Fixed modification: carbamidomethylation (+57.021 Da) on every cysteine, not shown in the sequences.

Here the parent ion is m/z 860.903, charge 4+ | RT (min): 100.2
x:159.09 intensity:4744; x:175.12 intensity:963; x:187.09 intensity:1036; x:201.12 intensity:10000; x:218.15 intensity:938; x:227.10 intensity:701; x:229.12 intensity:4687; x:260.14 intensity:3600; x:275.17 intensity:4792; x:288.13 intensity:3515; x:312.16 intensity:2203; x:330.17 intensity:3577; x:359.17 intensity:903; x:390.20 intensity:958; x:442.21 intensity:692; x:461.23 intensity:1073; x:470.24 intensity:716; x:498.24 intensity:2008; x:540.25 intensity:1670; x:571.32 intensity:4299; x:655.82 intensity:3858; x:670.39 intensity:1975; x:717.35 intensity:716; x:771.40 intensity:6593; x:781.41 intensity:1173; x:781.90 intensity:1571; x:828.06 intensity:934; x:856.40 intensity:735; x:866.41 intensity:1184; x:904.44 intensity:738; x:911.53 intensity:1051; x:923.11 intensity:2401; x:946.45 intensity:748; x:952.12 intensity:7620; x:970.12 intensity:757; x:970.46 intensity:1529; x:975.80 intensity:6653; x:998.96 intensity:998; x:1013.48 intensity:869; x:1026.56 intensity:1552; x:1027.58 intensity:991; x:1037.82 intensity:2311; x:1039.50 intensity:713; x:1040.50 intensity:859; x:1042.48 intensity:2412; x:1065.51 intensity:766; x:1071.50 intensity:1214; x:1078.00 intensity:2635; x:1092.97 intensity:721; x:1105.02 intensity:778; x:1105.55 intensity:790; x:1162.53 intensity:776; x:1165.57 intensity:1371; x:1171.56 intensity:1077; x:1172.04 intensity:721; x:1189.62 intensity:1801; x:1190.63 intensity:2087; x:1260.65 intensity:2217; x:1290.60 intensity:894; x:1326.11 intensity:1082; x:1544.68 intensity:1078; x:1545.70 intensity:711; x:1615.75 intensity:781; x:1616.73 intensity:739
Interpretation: DITWASGLDENGRPIFNEDNRPGDPAAAADGAK
Estimated probability: 99%
Close rivals: none found
Mods: none
Calculated mass: 3439.6029 Da
Intensity explained: 63%
Bond coverage: 15 of 32
From protein: Quinoprotein ethanol dehydrogenase (SPO1508, Q5LTA6)
Protein positions: 385-417
Protein's organism: Ruegeria pomeroyi
Precursor neutral mass: 3439.583 Da
Labelled peaks: 218.15 = y2, 275.17 = y3, 390.20 = y4, 461.23 = y5, 771.40 = y9, 1040.50 = y12, 655.82 = y14(2+), 1013.48 = y20(2+), 828.06 = y24(3+), 866.41 = y25(3+), 952.12 = y28(3+), 975.80 = y29(3+), 1037.82 = y30(3+), 1071.50 = y31(3+), 229.12 = b2, 330.17 = b3, 970.46 = b27(3+), 187.09 = y4-17(2+), 1290.60 = y25-17(2+), 312.16 = b3-18, 498.24 = b4-18, 201.12 = a2, 856.40 = parent-18(4+), 260.14 = internal-TW-28, 288.13 = internal-TW, 359.17 = internal-TWA, 159.09 = Imm-W
Another precursor seems to contribute: TGPGFAYDQIVPAVER (2+, m/z 860.44): 175.12 = y1, 571.32 = y5, 670.39 = y6, 911.53 = y8, 1026.56 = y9, 1189.62 = y10, 1260.65 = y11

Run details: Species listed for the study: Alteromonas macleodii and Ruegeria pomeroyi DSS-3. Sample conditions: strain: DSS-3; material: cells; medium: acetate. Protease: trypsin. Run on Orbitrap Fusion.